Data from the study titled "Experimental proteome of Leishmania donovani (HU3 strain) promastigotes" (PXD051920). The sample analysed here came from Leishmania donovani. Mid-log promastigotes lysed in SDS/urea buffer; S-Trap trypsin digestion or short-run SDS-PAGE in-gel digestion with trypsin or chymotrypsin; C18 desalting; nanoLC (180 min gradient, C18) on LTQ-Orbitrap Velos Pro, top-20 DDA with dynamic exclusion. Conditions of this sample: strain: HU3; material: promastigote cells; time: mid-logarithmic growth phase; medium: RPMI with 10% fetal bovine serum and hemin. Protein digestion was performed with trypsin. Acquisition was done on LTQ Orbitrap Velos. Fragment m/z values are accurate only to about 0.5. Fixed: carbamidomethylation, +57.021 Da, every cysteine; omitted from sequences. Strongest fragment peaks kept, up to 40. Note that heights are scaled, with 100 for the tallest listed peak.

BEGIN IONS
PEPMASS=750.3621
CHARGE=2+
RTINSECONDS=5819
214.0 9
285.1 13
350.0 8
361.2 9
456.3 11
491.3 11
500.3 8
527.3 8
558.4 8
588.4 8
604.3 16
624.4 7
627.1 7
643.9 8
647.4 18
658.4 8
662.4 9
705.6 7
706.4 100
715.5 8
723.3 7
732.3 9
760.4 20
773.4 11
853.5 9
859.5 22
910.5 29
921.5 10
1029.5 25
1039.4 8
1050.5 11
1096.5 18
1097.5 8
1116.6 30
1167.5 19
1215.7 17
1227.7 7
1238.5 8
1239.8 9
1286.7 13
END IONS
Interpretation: CTAAGEGDTYLTLK
Est. probability: 0.99
Modified residues: only the fixed ones
Chemical formula: C63H102N16O24S
Calculated monoisotopic mass: 1498.6974 Da
Backbone bonds with an ion: 7 of 13
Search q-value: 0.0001
From protein: Enoyl-[acyl-carrier-protein] reductase, putative (CGC20_2215, A0A3Q8IE60)
Residues whose order the peaks leave open: C1-T2, D8-L11, T12-K14
Peak labels: 361.2 (y3), 853.5 (y7), 910.5 (y8), 1039.4 (y9), 1096.5 (y10), 1167.5 (y11), 1238.5 (y12), 647.4 (b7), 1097.5 (y10 iso1)